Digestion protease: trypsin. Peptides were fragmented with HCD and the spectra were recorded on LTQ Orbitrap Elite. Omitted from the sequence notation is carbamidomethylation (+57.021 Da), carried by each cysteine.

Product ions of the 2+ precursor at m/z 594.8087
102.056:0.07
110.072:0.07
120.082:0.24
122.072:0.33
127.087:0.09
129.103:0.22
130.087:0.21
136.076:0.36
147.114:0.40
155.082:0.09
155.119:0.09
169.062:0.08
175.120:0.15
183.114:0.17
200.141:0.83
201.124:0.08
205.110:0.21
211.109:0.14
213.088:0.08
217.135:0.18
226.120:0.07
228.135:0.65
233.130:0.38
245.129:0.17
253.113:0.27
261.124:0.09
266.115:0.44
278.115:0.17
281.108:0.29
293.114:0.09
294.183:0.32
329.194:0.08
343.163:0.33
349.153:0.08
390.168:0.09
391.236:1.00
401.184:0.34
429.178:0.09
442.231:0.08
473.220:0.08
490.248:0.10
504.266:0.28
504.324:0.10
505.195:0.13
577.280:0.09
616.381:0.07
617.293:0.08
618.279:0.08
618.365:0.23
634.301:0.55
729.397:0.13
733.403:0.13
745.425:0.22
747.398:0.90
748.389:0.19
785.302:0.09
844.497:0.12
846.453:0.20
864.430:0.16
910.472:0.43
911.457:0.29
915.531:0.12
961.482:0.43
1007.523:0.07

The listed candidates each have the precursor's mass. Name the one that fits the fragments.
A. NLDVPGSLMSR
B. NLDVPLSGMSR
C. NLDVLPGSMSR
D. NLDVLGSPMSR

The answer is D. Matching b and y ions: 6 for A, 6 for B, 7 for C and 9 for D.

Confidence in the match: very strong, 99%
Matched peaks:
- y1, 175.120
- a2, 200.141
- b2-17, 211.109
- b2, 228.135
- b3, 343.163
- b4, 442.231
- y4-17, 473.220
- y4, 490.248
- y5, 577.280
- y6, 634.301
- y8, 846.453
- y9, 961.482